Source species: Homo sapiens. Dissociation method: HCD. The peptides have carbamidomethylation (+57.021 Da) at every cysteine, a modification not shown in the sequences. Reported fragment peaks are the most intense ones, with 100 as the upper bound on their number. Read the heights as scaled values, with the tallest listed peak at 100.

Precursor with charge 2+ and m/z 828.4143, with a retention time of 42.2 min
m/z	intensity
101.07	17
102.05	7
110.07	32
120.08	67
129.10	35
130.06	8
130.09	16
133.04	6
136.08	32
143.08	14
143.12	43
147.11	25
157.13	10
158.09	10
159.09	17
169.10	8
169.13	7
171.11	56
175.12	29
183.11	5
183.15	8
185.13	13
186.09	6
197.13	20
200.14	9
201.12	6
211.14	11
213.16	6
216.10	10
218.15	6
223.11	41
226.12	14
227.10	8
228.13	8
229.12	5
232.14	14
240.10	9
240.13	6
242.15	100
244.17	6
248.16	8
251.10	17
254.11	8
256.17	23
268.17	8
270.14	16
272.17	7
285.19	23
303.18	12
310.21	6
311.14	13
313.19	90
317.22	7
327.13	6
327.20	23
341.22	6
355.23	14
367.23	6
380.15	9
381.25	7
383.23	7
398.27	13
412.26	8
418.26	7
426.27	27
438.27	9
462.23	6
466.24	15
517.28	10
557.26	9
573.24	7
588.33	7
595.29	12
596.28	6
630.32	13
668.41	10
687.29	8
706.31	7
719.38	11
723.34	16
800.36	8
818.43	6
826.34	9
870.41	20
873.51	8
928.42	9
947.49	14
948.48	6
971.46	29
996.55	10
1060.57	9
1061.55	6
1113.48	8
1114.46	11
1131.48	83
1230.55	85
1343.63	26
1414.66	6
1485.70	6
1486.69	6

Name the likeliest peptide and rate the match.
1. AVAAIVCTFQEYAGR - 0.99

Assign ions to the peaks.
101.07  immonium Q
102.05  immonium E
120.08  immonium F
133.04  immonium C(cam)
136.08  immonium Y
143.08  internal AA
143.12  a2+
157.13  internal AI-CO
158.09  y1-NH3+
171.11  b2+
175.12  y1+
185.13  internal AI
213.16  internal IV
232.14  y2+
242.15  b3+
256.17  internal AAI
285.19  a4+
303.18  y3+
313.19  b4+
355.23  internal VAAI
398.27  a5+
426.27  b5+
466.24  y4+
595.29  y5+
706.31  y6-NH3+
723.34  y6+
870.41  y7+
971.46  y8+
1061.55  b10+
1113.48  y9-H2O+
1114.46  y9-NH3+
1131.48  y9+
1230.55  y10+
1343.63  y11+
1414.66  y12+
1485.70  y13+
1486.69  y13+ iso1